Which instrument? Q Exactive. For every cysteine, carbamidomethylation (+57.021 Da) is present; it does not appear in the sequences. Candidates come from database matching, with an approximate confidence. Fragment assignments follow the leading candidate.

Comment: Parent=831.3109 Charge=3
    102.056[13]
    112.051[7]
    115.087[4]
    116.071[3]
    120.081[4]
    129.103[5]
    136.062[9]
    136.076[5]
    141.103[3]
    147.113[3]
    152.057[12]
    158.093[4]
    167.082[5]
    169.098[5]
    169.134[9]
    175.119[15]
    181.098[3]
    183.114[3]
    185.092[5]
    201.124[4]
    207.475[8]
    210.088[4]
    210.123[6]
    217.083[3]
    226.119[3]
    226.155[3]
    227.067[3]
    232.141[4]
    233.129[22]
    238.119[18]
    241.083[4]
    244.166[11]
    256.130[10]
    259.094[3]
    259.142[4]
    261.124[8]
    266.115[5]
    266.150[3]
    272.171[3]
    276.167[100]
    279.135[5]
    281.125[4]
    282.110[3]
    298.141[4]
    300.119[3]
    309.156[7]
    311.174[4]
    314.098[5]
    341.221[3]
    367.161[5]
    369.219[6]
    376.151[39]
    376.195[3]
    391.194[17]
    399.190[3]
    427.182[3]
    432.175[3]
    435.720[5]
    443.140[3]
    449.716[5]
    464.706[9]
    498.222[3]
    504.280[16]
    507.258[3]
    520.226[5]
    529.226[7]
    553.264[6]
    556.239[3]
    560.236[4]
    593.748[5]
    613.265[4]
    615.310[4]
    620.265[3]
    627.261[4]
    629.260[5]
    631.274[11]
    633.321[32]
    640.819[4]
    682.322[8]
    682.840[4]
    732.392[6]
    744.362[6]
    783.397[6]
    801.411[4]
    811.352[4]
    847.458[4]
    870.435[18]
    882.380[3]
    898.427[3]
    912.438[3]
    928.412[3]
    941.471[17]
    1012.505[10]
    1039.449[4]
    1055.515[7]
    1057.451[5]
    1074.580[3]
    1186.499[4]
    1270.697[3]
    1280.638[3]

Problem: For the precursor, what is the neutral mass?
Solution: 2490.911 Da. Working: subtract the proton mass 1.00728 from the m/z, then multiply by 3.

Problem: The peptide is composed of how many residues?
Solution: Its length is 21 residues.

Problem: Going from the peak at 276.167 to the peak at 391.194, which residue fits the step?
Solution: Here the gap is 115.027, a match for aspartate (D) with its residue mass of 115.027.

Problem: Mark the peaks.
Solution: imm. E = 102.056; imm. Y = 136.076; y1-NH3+ = 158.093; internal PS-H2O = 167.082; y1+ = 175.119; internal PS = 185.092; internal DT = 217.083; a2+ = 233.129; internal PSA-H2O = 238.119; internal EE-H2O = 241.083; internal PSA = 256.130; internal EE = 259.094; y2-NH3+ = 259.142; b2+ = 261.124; y2+ = 276.167; internal DPS-H2O = 282.110; internal DPS = 300.119; internal PSAL = 369.219; b3+ = 376.151; y3+ = 391.194; y4+ = 504.280; y9-H3PO4++ = 520.226; b5+ = 560.236; b6-H2O+ = 613.265; y5-H2O+ = 615.310; y11-H3PO4++ = 620.265; b6+ = 631.274; y5+ = 633.321; y6+ = 732.392; b7+ = 744.362; y7-H3PO4+ = 801.411; b9-H3PO4+ = 928.412; y9-H3PO4+ = 1039.449; b10-H3PO4+ = 1057.451; b11-H3PO4+ = 1186.499

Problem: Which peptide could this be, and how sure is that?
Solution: PYDPSALS(+79.97)DEEAAS(+79.97)S(+79.97)VELDTR
Match probability: 0.99

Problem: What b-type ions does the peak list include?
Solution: b2, b3, b5, b6 and b7.